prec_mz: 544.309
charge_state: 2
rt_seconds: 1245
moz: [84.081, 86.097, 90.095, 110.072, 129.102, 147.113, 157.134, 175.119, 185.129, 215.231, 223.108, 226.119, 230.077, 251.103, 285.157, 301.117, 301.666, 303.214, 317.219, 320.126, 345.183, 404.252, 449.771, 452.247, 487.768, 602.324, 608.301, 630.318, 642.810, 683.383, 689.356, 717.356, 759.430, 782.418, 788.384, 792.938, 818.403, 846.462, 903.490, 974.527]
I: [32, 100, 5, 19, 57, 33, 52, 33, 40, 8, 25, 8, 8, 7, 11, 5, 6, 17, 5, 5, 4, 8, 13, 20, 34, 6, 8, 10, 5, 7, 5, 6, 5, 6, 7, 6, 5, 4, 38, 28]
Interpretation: IAGSNLQKEK
Est. probability: 0.99
Calculated monoisotopic mass: 1086.6033 Da | Bonds covered: 6 of 9 | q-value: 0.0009 | From protein: Breast cancer type 1 susceptibility protein homolog (Brca1, P48754) | Residues: 551-560 | Species: Mus musculus | Residues whose order the peaks leave open: N5-Q7, K8-E9
Peak identities: 84.081 immonium K-NH3 | 86.097 immonium L/I | 129.102 y1-H2O | 147.113 y1 | 157.134 a2 | 185.129 b2 | 404.252 y3 | 452.247 y8^2+ | 487.768 y9^2+ | 759.430 y6 | 846.462 y7 | 903.490 y8 | 974.527 y9

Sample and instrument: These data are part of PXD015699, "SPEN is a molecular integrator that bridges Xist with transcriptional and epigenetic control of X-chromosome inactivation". Organism: Mus musculus. Recorded for this sample: material: nuclear extract; extract: GFP-trap immunoprecipitate. The protease used was trypsin. Instrument used: Q Exactive HF-X. Fragmentation used: HCD.